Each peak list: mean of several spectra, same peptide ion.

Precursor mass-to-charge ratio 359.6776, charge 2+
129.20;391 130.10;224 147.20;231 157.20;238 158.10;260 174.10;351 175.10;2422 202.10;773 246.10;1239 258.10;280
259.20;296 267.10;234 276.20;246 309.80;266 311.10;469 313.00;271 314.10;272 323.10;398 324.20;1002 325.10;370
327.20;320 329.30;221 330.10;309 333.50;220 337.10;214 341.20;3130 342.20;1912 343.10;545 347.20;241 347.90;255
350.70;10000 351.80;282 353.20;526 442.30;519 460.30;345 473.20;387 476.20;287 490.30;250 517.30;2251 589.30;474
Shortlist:
1) NSGVDAR (medium, 75%)
2) SNEAAAR (very low, 10%)
Different peptides fit this precursor.
Explained peaks (first sequence): 175.10 (y1), 246.10 (y2), 460.30 (y4), 517.30 (y5), 202.10 (b2), 473.20 (b5), 158.10 (y1-NH3), 442.30 (y4-H2O), 341.20 (b4-NH3), 174.10 (a2), 350.70 (parent-H2O++)

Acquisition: The sample comes from Schizosaccharomyces pombe. Fragmentation by CID. Fragment m/z values are accurate only to about 0.5.